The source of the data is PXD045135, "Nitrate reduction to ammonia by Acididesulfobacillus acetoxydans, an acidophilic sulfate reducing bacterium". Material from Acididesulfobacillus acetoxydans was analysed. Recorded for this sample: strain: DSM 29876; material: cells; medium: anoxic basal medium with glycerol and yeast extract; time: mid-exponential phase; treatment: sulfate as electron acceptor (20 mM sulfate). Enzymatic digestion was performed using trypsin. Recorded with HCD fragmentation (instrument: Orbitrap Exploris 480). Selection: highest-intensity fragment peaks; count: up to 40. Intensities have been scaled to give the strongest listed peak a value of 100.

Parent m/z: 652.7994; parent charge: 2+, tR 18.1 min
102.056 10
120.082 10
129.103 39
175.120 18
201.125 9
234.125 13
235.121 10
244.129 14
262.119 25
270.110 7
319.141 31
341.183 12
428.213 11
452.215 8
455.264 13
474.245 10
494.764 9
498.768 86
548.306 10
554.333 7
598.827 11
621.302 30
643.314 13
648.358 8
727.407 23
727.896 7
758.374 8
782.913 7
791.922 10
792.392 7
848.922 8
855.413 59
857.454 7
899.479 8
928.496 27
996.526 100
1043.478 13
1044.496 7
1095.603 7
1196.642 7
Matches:
- NFGMPHPEGYR | 99%
Mods: none | Chemical formula: C58H81N17O16S | Calculated mass: 1303.5768 Da | Explained intensity: 30% | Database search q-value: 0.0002 | Protein's organism: Acididesulfobacillus acetoxydans
Labelled peaks: y1 = 175.12, y5 = 621.30, y7 = 855.41, y7^2 = 428.21, y9 = 1043.48, b2 = 262.12, b3 = 319.14, a2 = 234.13, immonium E = 102.06, immonium F = 120.08
Another precursor seems to contribute: SGVMVKPASAVEGTVTVPGDKSISHR, 4+, precursor 653.10. Ions: b3 = 244.13, b9 = 857.45, y8 = 899.48, b10 = 928.50, y9 = 996.53, y11 = 1196.64